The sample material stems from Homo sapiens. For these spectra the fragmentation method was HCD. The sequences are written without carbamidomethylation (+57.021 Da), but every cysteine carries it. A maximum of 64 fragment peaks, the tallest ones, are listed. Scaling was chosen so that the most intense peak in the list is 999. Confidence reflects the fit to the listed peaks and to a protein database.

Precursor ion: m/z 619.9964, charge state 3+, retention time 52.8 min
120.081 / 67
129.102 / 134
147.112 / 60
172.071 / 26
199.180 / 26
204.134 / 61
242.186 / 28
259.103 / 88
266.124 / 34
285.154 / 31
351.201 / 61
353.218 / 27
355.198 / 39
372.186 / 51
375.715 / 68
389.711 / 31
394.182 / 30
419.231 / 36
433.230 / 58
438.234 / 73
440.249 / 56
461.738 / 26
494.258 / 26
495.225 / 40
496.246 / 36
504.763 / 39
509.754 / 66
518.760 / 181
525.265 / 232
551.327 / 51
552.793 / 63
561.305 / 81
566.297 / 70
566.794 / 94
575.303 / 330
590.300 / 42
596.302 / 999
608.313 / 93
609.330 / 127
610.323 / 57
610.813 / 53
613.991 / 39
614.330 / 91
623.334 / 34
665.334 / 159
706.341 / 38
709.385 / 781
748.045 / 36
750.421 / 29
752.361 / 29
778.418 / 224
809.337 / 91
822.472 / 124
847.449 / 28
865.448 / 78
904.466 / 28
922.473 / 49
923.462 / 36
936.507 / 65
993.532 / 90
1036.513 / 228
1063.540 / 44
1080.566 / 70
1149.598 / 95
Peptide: GAHQTLGLSGNLIASSFGK (confidence 0.99)
Mods: none
Calculated mass: 1856.9745 Da
Precursor error: -3.8 ppm
Cleavages seen: 16 of 18
Protein match: 4'-phosphopantetheine phosphatase (PANK4, Q9NVE7)
Protein's organism: Homo sapiens
Measured neutral mass: 1856.967 Da
Order not shown by the fragments: G1-H3
Explained peaks: immonium F at 120.081; y1-H2O at 129.102; y1 at 147.112; int. GN at 172.071; y2 at 204.134; int. SGN at 259.103; b3 at 266.124; int. GNL at 285.154; y3 at 351.201; y7^2 at 355.198; int. LSGN at 372.186; b8^2 at 389.711; b4 at 394.182; b9^2 at 433.230; y4 at 438.234; b10^2 at 461.738; b5 at 495.225; b11-H2O^2 at 509.754; b11^2 at 518.760; y5 at 525.265; b12-H2O^2 at 566.297; b12-NH3^2 at 566.794; b12^2 at 575.303; b6-H2O at 590.300; y6 at 596.302; b6 at 608.313; precursor-H2O^3 at 613.991; b13-NH3^2 at 623.334; b7 at 665.334; y7 at 709.385; a8 at 750.421; b8 at 778.418; y8 at 822.472; b9 at 865.448; b10-H2O at 904.466; b10 at 922.473; y9 at 936.507; y10 at 993.532; b11 at 1036.513; y11-NH3 at 1063.540; y11 at 1080.566; b12 at 1149.598